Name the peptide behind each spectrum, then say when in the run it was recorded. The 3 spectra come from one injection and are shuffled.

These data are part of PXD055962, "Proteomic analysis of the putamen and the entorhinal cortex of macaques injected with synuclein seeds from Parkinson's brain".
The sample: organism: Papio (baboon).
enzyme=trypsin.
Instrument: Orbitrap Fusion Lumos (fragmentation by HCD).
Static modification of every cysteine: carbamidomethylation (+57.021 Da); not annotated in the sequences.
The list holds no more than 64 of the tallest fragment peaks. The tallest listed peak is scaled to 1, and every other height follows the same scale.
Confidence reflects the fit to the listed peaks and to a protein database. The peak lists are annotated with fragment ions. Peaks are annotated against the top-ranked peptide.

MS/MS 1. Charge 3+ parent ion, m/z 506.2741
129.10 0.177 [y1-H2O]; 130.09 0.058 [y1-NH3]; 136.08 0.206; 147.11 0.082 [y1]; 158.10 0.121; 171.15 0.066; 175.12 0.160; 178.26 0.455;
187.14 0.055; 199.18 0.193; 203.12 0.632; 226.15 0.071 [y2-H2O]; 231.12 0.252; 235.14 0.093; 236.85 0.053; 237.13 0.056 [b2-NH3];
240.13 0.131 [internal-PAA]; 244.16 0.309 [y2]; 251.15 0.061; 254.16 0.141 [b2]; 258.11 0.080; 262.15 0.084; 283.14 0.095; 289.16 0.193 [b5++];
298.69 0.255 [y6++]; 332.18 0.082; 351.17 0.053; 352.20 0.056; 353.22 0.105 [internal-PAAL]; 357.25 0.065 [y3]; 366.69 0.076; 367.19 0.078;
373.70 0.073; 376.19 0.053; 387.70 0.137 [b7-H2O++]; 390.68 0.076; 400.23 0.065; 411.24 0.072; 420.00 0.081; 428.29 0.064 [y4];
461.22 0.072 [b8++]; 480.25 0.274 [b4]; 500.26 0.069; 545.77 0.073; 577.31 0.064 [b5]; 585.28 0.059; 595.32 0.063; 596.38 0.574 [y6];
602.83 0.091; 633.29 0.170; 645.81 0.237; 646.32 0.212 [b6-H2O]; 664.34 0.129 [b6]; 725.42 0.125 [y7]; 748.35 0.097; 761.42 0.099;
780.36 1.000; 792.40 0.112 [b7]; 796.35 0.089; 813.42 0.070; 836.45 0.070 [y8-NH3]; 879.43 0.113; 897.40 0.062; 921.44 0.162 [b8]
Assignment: PRPEPSQEPAALPK [99%]
Elution time: 27.9 minutes

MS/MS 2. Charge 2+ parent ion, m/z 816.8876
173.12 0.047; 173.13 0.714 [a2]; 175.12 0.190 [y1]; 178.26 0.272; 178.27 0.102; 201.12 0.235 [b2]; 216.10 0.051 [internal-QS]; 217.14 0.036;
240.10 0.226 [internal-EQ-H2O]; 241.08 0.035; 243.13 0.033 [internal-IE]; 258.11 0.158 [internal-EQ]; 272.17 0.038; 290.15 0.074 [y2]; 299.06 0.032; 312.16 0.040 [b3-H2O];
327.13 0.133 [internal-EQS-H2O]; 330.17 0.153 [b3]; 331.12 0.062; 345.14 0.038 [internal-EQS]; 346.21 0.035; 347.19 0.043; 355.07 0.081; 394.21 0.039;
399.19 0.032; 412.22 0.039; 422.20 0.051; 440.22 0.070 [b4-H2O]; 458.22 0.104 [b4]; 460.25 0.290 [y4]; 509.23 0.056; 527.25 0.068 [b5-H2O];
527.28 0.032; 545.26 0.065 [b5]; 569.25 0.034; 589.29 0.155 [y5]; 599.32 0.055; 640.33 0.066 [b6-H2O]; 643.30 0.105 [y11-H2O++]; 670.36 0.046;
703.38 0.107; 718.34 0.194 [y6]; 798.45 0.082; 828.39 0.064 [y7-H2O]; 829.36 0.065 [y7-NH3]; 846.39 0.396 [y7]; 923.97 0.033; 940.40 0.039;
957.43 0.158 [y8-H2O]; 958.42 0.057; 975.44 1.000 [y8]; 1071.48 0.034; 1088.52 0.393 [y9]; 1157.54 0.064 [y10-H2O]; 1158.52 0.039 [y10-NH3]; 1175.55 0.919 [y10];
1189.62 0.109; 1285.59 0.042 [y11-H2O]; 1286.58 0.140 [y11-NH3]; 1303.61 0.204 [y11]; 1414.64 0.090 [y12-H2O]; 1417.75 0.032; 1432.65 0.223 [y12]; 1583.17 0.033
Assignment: SIEQSIEQEEGLN[Deamidated]R [99%]
Elution time: 49.0 minutes

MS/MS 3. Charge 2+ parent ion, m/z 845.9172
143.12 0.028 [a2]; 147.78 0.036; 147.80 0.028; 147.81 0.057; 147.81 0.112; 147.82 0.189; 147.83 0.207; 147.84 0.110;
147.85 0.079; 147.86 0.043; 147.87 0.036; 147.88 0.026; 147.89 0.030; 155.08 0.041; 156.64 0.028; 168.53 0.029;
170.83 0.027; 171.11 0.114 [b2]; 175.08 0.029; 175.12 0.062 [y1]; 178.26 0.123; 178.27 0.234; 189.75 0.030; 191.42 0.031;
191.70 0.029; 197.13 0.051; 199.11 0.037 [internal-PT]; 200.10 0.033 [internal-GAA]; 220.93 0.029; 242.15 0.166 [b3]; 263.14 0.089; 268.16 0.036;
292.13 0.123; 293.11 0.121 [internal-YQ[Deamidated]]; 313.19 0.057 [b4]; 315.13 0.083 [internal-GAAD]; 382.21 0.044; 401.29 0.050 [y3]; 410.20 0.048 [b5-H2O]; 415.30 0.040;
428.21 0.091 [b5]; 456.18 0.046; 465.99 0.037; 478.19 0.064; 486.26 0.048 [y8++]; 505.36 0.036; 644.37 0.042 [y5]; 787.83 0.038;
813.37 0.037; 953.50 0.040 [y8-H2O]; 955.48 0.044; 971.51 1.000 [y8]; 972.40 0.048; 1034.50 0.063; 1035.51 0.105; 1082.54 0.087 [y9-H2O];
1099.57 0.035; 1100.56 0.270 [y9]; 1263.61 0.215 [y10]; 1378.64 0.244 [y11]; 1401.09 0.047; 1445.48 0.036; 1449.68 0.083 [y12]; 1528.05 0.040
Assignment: IGAADYQ[Deamidated]PTEQDILR [99%]
Elution time: 55.5 minutes